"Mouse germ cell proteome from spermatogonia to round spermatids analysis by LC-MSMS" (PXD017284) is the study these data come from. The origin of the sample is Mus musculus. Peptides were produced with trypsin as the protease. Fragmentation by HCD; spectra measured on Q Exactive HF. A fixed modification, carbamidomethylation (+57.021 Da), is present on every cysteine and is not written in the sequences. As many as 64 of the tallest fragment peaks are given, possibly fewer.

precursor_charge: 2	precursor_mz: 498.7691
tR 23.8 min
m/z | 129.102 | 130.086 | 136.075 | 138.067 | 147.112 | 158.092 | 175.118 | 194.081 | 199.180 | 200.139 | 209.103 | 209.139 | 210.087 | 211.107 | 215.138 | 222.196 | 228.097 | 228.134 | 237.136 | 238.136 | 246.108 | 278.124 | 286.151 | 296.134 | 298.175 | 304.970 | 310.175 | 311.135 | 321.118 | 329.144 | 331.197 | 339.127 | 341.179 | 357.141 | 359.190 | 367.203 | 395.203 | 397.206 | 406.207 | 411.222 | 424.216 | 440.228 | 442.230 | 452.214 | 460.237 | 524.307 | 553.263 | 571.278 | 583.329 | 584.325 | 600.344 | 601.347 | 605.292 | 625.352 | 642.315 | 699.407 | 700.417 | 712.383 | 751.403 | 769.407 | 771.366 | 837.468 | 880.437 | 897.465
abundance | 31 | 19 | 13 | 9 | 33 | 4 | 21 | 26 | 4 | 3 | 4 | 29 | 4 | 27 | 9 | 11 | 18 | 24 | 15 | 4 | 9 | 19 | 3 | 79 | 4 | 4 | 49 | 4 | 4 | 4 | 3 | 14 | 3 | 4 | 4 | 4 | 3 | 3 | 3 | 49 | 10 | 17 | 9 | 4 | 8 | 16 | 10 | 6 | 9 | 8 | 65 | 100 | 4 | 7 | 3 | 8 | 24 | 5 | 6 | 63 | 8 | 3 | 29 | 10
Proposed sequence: VQGSTLTYK
Confidence in the match: secure
Mods: none; Formula: C44H73N11O15; Error: -5.1 ppm; Matched intensity: 43%; Protein match: Mth938 domain-containing protein (Aamdc, Q8R0P4); Species: Mus musculus
Peak identities: {"129.102": "y1-H2O", "130.086": "y1-NH3", "136.075": "immonium Y", "147.112": "y1", "200.139": "a2", "211.107": "b2-NH3", "228.097": "internal-GST-H2O", "228.134": "b2", "246.108": "internal-GST", "310.175": "y2", "359.190": "internal-GSTL", "411.222": "y3", "440.228": "y8-H2O^2+", "524.307": "y4", "625.352": "y5", "712.383": "y6", "751.403": "y7-H2O", "769.407": "y7", "880.437": "y8-NH3", "897.465": "y8"}